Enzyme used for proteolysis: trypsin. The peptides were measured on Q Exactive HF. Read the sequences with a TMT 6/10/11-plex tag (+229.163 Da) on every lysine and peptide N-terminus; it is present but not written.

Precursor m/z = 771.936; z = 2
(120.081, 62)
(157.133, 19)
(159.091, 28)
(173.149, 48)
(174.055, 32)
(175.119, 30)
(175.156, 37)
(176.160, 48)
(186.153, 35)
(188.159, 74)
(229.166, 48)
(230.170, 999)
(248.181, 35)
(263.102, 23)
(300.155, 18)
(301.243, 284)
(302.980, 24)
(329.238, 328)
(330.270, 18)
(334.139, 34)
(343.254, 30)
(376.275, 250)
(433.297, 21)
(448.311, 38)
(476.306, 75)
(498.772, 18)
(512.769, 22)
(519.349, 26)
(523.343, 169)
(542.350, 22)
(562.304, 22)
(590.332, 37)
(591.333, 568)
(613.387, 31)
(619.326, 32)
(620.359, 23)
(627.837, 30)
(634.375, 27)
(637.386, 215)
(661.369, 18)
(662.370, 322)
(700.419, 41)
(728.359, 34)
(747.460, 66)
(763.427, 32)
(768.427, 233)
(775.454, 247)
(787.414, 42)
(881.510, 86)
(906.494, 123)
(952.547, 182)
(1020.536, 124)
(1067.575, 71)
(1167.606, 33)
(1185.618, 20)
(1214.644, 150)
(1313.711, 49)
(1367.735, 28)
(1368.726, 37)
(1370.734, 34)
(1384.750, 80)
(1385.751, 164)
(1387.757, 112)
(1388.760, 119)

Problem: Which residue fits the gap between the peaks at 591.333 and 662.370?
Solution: For a gap of 71.037, the match is alanine (A), with residue mass 71.037.

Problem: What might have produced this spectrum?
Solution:
  VFDAIMNFK: firm, 99%

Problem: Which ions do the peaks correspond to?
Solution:
m/z 376.275: y1 +K
m/z 523.343: y2 +F
m/z 637.386: y3 +N
m/z 768.427: y4 +M
m/z 881.510: y5 +I
m/z 952.547: y6 +A
m/z 1067.575: y7 +D
m/z 1214.644: y8 +F
m/z 329.238: b1 +V
m/z 476.306: b2 +F
m/z 591.333: b3 +D
m/z 662.370: b4 +A
m/z 775.454: b5 +I
m/z 906.494: b6 +M
m/z 1020.536: b7 +N
m/z 1167.606: b8 +F
m/z 620.359: y3-17
m/z 301.243: a1
m/z 448.311: a2
m/z 634.375: a4
m/z 747.460: a5
m/z 763.427: precursor-17(2+)
m/z 263.102: internal FD
m/z 300.155: internal DAI
m/z 334.139: internal FDA
m/z 120.081: F immonium
m/z 230.170: whole tag

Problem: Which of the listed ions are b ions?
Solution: b1, b2, b3, b4, b5, b6, b7 and b8.

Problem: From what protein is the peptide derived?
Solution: Elongation factor 2 (EEF2, A0A3Q2IB08), residues 300 to 308.

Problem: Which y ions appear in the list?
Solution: y1, y2, y3, y4, y5, y6, y7 and y8.